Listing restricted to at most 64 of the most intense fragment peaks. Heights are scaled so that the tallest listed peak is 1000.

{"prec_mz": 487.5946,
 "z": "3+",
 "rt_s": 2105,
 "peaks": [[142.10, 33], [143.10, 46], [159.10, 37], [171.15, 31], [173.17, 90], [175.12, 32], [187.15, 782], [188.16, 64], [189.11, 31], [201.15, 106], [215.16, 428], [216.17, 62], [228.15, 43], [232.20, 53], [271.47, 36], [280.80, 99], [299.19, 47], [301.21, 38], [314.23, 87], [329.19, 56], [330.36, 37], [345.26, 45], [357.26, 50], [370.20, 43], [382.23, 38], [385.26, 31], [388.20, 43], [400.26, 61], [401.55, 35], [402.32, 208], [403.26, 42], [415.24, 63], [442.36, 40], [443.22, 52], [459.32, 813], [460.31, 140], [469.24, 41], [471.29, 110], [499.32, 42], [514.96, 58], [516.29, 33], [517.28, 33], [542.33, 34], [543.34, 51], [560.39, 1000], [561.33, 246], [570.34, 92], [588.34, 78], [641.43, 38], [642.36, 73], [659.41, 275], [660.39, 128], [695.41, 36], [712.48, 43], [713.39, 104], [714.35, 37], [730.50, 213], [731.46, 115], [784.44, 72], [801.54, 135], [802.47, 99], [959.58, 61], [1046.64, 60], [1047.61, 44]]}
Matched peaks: y1+ +R = 175.12 | y2+ +G = 232.20 | y3+ +L = 345.26 | y3++ = 173.17 | y4+ +G = 402.32 | y5+ +G = 459.32 | y6+ +T = 560.39 | y6++ = 280.80 | y7+ +V = 659.41 | y8+ +A = 730.50 | y9+ +A = 801.54 | y11+ +GT = 959.58 | y12+ +S = 1046.64 | b2+ +DV = 215.16 | b3+ +V = 314.23 | b4+ +T = 415.24 | y4-NH3+ = 385.26 | y6-NH3+ = 543.34 | y7-H2O+ = 641.43 | y8-H2O+ = 712.48 | y11-H2O++ = 471.29 | a2+ = 187.15 | b8-H2O+ or y8-NH3+ = 713.39 | y4+ isotope = 403.26 | y5+ isotope = 460.31 | y6+ isotope = 561.33 | y12+ isotope = 1047.61
Peptide matches: {"DVVTSGTAAVTGGLGR": "very strong, 99%"}
Modified residues: none | Precursor mass error: -0.8 ppm | Backbone bonds with an ion: 13 of 15 | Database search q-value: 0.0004 | From protein: Penicillin-binding protein 1A (Ccel_2876, B8I870) | Residues: 582-597 | Taxon: Ruminiclostridium cellulolyticum | Observed mass: 1459.762 Da | Order not fixed by the main ion series: D1-V2, G6-T7

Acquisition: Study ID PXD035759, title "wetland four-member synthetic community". Sample details: organism: Ruminiclostridium cellulolyticum + Desulfovibrio vulgaris + Methanospirillum hungatei + Methanosaeta concilii; strain: H10 + Hildenborough + JF-1 + GP6; material: cells (quad-culture cell pellet); medium: modified VM medium with 10 g/L cellulose. The peptides come from proteins digested with trypsin. Setup: LTQ Orbitrap Elite, HCD. Fragments were measured at unit resolution, so match them within 0.5 m/z.